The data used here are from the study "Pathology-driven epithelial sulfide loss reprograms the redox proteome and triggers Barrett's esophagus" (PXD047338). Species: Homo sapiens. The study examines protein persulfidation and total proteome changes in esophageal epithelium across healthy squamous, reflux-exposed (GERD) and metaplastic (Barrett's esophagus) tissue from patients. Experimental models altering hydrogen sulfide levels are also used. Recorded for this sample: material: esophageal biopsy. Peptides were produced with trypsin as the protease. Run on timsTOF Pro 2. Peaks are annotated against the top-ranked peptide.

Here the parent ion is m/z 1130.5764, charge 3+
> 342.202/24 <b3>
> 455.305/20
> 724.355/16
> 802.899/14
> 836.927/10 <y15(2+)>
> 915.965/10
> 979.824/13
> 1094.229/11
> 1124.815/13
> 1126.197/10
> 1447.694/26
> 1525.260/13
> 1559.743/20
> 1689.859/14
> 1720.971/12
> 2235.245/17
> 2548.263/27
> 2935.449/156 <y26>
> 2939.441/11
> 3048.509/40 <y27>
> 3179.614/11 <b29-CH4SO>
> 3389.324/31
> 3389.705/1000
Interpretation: VLELPYQGEELSM[+15.9949]VILLPDDIEDESTGLKK (prob. 0.60)